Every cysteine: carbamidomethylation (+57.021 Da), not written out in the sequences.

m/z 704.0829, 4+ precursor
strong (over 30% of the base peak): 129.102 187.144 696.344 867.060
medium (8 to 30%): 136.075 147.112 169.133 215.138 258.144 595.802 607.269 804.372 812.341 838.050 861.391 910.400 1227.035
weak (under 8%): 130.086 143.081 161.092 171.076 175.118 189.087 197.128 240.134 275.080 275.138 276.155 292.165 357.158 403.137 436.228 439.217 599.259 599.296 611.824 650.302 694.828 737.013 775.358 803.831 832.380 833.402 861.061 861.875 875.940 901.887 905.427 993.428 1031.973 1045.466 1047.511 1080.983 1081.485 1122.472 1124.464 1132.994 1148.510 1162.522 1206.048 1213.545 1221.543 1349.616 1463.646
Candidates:
1. TLSTSDDVEDRENEKGRLEEAYEK	strong
Modifications: none
Calculated mass: 2812.2999 Da
Precursor error: +0.9 ppm
Matched intensity: 55%
Protein match: Exocyst complex component 4 (EXOC4, Q96A65)
Position in protein: 30-53
Peak annotations: 147.112 y1, 276.155 y2, 439.217 y3, 611.824 y10^2+, 875.940 y14^2+, 1047.511 y17^2+, 737.013 y18^3+, 1162.522 y19^2+, 775.358 y19^3+, 1206.048 y20^2+, 804.372 y20^3+, 838.050 y21^3+, 867.060 y22^3+, 215.138 b2, 129.102 y1-18, 130.086 y1-17, 258.144 y2-18, 197.128 b2-18, 187.144 a2, 161.092 int(ST-28), 171.076 int(ST-18), 189.087 int(ST), 136.075 imm Y

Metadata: Source species: Homo sapiens. Experimental condition: clinical group: histologically normal; time: fetal; material: liver; extract: basic reversed-phase peptide fractionation; method: basic reversed-phase fractionation, LTQ Orbitrap Elite; fraction: 01. Digestion was done with trypsin. How were the ions fragmented? By HCD.